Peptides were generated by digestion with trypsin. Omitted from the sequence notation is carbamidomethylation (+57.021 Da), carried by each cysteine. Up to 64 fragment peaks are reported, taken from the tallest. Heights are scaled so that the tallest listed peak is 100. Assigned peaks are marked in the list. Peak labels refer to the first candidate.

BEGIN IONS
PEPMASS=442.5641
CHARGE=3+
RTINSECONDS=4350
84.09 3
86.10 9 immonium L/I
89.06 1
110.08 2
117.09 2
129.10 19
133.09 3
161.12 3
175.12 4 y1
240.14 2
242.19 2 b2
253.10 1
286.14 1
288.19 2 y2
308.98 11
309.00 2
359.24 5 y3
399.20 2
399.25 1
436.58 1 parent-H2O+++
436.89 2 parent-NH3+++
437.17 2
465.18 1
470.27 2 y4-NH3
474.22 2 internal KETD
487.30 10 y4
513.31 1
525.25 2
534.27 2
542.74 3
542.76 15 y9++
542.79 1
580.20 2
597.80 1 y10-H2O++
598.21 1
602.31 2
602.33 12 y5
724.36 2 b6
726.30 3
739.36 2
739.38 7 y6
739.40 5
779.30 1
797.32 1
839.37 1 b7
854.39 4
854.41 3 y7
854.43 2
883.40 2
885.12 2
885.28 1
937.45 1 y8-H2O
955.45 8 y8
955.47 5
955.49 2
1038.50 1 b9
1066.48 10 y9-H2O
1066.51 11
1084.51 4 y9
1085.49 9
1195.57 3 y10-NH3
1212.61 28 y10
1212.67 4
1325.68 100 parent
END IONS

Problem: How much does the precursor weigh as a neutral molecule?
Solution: Result 1324.670 Da; calc: (m/z − 1.00728) × 3.

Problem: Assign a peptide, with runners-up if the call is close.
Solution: IKETDHDQAIR
Estimated confidence: 99%

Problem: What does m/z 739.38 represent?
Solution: m/z 739.38 corresponds to y6, i.e. the last 6 residues (HDQAIR), charge 1+.

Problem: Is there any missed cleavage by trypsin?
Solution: Count: 1. Location: after K2.